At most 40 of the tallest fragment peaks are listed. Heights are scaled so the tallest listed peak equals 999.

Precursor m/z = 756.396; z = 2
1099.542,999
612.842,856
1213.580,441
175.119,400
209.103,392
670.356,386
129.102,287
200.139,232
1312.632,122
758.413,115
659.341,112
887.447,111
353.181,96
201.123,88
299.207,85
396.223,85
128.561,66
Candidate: AKVNPDEVGGEALGR - 99%
Elemental formula: C63H106N20O23; Monoisotopic mass: 1510.7740 Da; Cleavages seen: 7 of 14; Observed mass: 1510.777 Da; Termini: one end was not made by the enzyme; Stretches of unproven order: A1-K2, P5-D6, G9-G14
Assigned peaks:
1099.542	y11
1213.580	y12
175.119	y1
200.139	b2
1312.632	y13
758.413	y8
659.341	y7
887.447	y9
299.207	b3
396.223	b4-NH3

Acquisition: The protease used was trypsin. The mass spectrometer was Q Exactive Plus.